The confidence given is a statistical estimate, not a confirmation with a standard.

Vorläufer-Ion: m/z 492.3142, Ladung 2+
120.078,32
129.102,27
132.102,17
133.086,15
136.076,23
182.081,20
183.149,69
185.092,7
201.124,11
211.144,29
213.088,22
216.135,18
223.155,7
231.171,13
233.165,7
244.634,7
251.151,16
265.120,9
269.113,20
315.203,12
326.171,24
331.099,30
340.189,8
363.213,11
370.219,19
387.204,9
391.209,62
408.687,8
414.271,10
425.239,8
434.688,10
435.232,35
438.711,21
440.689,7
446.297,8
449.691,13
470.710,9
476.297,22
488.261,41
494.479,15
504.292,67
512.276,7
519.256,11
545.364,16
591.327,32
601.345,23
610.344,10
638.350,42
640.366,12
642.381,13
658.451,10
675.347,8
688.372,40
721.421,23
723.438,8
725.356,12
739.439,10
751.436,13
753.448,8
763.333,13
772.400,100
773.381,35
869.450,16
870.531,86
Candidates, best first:
1. LPDIVSKVL - confident
Modifications: none
Molecular formula: C46H82N10O13
Precursor error: +7.7 ppm
Intensity explained: 23%
Cleavages seen: 7 of 8
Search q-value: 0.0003
Protein match: N-alpha-acetyltransferase 16, NatA auxiliary subunit (NAA16, Q6N069)
Observed mass: 982.614 Da
Peak identities: 132.102 = y1, 183.149 = a2, 211.144 = b2, 231.171 = y2, 315.203 = internal VSK, 326.171 = b3, 414.271 = internal VSKV, 425.239 = internal PDIV, 446.297 = y4, 545.364 = y5, 640.366 = internal PDIVSK, 658.451 = y6, 753.448 = b7, 870.531 = y8
Likely interfering peptide: LPPGVHISY (2+), giving 182.081 = y1, 269.113 = y2, 519.256 = y4, 601.345 = b6, 675.347 = y6, 772.400 = y7, 869.450 = y8

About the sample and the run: The origin of the sample is Homo sapiens. Sample conditions: strain: C1R.B*35:01; material: B-lymphoblastoid cells; genotype: transfected with HLA-B*35:01; treatment: uninfected; extract: HLA class I peptides immunopurified with W6/32 antibody; fraction: pool 8. Undigested sample; no protease applied. Note that the instrument was Q Exactive.